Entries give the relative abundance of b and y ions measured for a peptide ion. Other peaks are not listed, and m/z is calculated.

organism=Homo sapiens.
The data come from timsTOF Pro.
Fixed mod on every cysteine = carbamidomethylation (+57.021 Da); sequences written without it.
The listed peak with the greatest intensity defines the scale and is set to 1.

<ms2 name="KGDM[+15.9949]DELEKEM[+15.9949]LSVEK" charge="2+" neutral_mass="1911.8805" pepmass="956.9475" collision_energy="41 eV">
<mz_values>301.151 448.186 462.256 563.213 722.375 805.340 851.418 979.513</mz_values>
<intensity_values>0.12 1.00 0.27 0.58 0.47 0.10 0.56 0.75</intensity_values>
<assignment>"b3" "b4" "y4" "b5" "y6" "b7" "y7" "y8"</assignment>
</ms2>

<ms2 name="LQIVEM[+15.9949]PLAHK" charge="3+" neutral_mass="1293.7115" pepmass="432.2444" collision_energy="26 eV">
<mz_values>242.150 284.172 355.209 355.234 421.215 454.302 468.293 470.750 565.346 583.345 712.381 841.424 940.492 1053.576</mz_values>
<intensity_values>0.70 0.40 0.33 0.22 0.56 0.35 0.30 0.49 1.00 0.46 0.22 0.31 0.34 0.41</intensity_values>
<assignment>"b2" "y2" "y3" "b3" "y7++" "b4" "y4" "y8++" "y5" "b5" "y6" "y7" "y8" "y9"</assignment>
</ms2>

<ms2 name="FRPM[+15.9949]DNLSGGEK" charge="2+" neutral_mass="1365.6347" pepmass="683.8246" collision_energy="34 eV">
<mz_values>276.155 304.177 333.177 390.198 477.230 548.265 590.314 663.292 704.357 777.335 819.384 890.419 966.420 977.451 1034.472 1063.472 1091.494 1220.536</mz_values>
<intensity_values>0.41 0.65 0.37 0.72 1.00 0.21 0.41 0.90 0.40 0.41 0.29 0.47 0.14 0.14 0.17 0.09 0.49 0.07</intensity_values>
<assignment>"y2" "b2" "y3" "y4" "y5" "b4" "y6" "b5" "y7" "b6" "y8" "b7" "y9" "b8" "b9" "y10" "b10" "b11"</assignment>
</ms2>

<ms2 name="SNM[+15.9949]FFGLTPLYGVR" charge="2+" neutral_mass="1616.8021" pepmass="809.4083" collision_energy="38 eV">
<mz_values>331.209 349.118 494.272 496.186 643.254 700.276 704.409 805.457 975.562 1122.631</mz_values>
<intensity_values>0.20 1.00 0.14 0.57 0.43 0.31 0.79 0.74 0.31 0.16</intensity_values>
<assignment>"y3" "b3" "y4" "b4" "b5" "b6" "y6" "y7" "y9" "y10"</assignment>
</ms2>

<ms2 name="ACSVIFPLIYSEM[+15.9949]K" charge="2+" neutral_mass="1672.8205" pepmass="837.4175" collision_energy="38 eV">
<mz_values>418.175 510.223 531.260 673.286 678.328 786.370 996.507 1143.575 1256.660 1442.760</mz_values>
<intensity_values>0.64 0.18 0.65 0.72 0.62 0.33 1.00 0.33 0.56 0.15</intensity_values>
<assignment>"b4" "y4" "b5" "y5" "b6" "y6" "y8" "y9" "y10" "y12"</assignment>
</ms2>

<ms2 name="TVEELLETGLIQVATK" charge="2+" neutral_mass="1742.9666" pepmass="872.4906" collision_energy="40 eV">
<mz_values>248.160 319.198 330.166 459.209 546.325 572.293 659.409 685.377 772.493 814.419 829.514 915.467 930.562 972.488 1059.604 1172.688 1285.773 1414.815 1425.784 1543.858</mz_values>
<intensity_values>0.83 0.77 0.77 1.00 0.43 0.73 0.72 0.80 0.25 0.78 0.58 0.83 0.79 0.60 0.31 0.80 0.14 0.48 0.73 0.30</intensity_values>
<assignment>"y2" "y3" "b3" "b4" "y5" "b5" "y6" "b6" "y7" "b7" "y8" "b8" "y9" "b9" "y10" "y11" "y12" "y13" "b13" "y14"</assignment>
</ms2>

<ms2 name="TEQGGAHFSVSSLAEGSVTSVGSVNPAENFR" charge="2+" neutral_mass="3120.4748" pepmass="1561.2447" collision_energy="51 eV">
<mz_values>544.236 681.295 847.406 1090.528 1189.596 1301.612 1563.776</mz_values>
<intensity_values>0.86 0.40 0.46 0.24 1.00 0.22 0.90</intensity_values>
<assignment>"b6" "b7" "y7" "y10" "y11" "b13" "y15"</assignment>
</ms2>

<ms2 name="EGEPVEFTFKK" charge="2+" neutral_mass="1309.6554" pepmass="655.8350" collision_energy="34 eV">
<mz_values>275.208 316.114 422.276 512.235 523.324 670.392 788.346 799.435 889.394 898.503 995.556</mz_values>
<intensity_values>0.21 0.64 1.00 0.62 0.50 0.44 0.52 0.57 0.47 0.81 0.60</intensity_values>
<assignment>"y2" "b3" "y3" "b5" "y4" "y5" "b7" "y6" "b8" "y7" "y8"</assignment>
</ms2>

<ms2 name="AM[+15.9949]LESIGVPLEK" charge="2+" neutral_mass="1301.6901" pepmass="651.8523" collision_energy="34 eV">
<mz_values>219.080 276.155 332.164 389.239 461.206 486.292 548.238 585.361 642.382 661.323 718.344 755.466 817.412 842.498 971.541 1084.625 1156.592</mz_values>
<intensity_values>0.23 0.12 0.21 0.22 0.30 1.00 0.37 0.12 0.61 0.06 0.07 0.15 0.13 0.15 0.18 0.14 0.14</intensity_values>
<assignment>"b2" "y2" "b3" "y3" "b4" "y4" "b5" "y5" "y6" "b6" "b7" "y7" "b8" "y8" "y9" "y10" "b11"</assignment>
</ms2>